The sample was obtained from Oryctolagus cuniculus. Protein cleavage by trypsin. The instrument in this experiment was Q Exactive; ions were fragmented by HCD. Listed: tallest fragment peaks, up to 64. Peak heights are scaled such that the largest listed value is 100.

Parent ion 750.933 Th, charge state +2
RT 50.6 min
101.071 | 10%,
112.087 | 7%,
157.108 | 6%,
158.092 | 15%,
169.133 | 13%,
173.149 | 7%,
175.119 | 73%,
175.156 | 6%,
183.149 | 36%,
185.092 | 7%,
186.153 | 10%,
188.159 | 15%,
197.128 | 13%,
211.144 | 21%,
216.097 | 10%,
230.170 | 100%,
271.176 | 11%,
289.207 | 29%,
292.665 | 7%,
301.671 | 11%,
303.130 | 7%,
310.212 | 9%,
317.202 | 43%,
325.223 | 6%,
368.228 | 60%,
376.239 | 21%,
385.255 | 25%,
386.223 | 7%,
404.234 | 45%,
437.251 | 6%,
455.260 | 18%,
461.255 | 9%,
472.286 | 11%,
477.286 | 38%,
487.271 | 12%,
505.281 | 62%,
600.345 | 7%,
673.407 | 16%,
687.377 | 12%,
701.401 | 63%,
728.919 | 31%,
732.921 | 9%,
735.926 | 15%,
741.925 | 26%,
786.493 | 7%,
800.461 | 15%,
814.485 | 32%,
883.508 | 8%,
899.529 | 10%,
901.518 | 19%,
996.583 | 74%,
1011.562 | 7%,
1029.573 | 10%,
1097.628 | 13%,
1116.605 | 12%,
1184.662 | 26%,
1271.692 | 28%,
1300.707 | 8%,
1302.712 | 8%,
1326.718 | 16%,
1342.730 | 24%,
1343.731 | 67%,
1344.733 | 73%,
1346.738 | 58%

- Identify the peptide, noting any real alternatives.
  {"[TMT6plex]-SSTPVLSQSPIR": 0.99}

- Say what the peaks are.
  {"imm. Q": 101.071, "imm. R-NH3": 112.087, "y1-H2O": 157.108, "y1-NH3": 158.092, "internal PV-CO": 169.133, "y1": 175.119, "internal PI-CO": 183.149, "internal SP": 185.092, "internal PV": 197.128, "internal PI": 211.144, "internal SQ": 216.097, "cleaved tag": 230.170, "y2-NH3": 271.176, "a1": 289.207, "internal SQS": 303.130, "internal PVL": 310.212, "b1": 317.202, "y3-NH3": 368.228, "a2": 376.239, "y3": 385.255, "b2-H2O": 386.223, "b2": 404.234, "y4-NH3": 455.260, "y4": 472.286, "a3": 477.286, "b3-H2O": 487.271, "b3": 505.281, "y5": 600.345, "a5": 673.407, "y6": 687.377, "b5": 701.401, "p-H2O^2": 741.925, "a6": 786.493, "y7": 800.461, "b6": 814.485, "b7-H2O": 883.508, "y8": 899.529, "b7": 901.518, "y9": 996.583, "b8-H2O": 1011.562, "b8": 1029.573, "y10": 1097.628, "b9": 1116.605, "y11": 1184.662}

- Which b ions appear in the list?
  b1, b2, b3, b5, b6, b7, b8 and b9.

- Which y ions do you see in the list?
  y1, y3, y4, y5, y6, y7, y8, y9, y10 and y11.